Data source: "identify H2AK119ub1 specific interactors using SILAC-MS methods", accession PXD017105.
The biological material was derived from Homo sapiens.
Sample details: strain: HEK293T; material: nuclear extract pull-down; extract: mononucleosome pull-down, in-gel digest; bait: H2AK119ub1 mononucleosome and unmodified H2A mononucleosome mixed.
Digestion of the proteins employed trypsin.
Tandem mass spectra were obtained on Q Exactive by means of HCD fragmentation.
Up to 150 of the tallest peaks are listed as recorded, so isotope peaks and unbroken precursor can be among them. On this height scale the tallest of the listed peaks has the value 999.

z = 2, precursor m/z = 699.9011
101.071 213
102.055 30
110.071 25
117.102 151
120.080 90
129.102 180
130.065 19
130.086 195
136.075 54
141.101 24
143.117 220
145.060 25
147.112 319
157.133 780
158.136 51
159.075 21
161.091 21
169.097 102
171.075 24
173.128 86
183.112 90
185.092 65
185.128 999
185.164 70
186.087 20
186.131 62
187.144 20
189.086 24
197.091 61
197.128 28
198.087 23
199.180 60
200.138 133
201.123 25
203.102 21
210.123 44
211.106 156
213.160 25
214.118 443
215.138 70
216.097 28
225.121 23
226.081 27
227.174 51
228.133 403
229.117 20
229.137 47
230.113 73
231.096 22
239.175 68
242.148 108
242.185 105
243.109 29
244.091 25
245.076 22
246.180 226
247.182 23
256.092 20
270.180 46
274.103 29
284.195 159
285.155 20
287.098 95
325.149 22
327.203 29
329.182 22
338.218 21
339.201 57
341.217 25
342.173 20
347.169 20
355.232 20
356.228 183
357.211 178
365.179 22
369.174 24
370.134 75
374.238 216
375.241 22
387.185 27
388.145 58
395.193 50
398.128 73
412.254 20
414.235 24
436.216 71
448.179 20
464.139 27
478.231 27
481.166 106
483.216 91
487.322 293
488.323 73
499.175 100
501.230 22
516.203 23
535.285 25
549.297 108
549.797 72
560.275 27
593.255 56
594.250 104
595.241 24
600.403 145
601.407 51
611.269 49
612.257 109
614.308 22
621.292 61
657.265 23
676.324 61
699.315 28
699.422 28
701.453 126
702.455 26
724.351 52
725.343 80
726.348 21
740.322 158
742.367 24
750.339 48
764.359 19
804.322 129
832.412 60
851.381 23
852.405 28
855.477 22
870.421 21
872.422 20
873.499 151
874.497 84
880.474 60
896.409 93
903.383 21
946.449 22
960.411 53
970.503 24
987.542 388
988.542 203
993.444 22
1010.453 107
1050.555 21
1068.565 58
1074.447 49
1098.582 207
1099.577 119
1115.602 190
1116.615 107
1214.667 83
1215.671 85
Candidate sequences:
  ALVQND[+57.0215]TLLQVK (70%)
  anything else (30%)
Neutral mass: 1397.788 Da
Identified fragments:
185.13	b2
157.13	a2
228.13	VQ internal
987.54	y8
147.11	y1
487.32	y4
246.18	y2
374.24	y3
101.07	imm Q
1098.58	y9-17
988.54	y8+i
130.09	y1-17
1115.60	y9
356.23	y3-18
129.10	y1-18
357.21	y3-17
284.20	b3
873.50	y7
600.40	y5
200.14	VQ-28 internal
1099.58	y9-17+i
549.30	y9-18^2
242.15	LQ internal
1116.62	y9+i
287.10	ND[+57.0215] internal
1215.67	y10+i
874.50	y7+i
1214.67	y10
370.13	ND[+57.0215]T-18 internal
488.32	y4+i
549.80	y9-18^2+i
215.14	TL internal
185.16	LV-28 internal
186.13	b2+i
199.18	LL-28 internal
388.15	ND[+57.0215]T internal
601.41	y5+i
227.17	LL internal
158.14	a2+i
229.14	VQ internal+i
243.11	QN internal
274.10	D[+57.0215]T internal
197.13	TL-18 internal
387.19	D[+57.0215]TL internal
213.16	LV internal
341.22	LVQ internal
369.17	D[+57.0215]TL-18 internal
516.20	QND[+57.0215]T internal
247.18	y2+i
375.24	y3+i
501.23	ND[+57.0215]TL internal
256.09	D[+57.0215]T-18 internal
355.23	LLQ internal
412.25	b4
187.14	TL-28 internal
342.17	VQN internal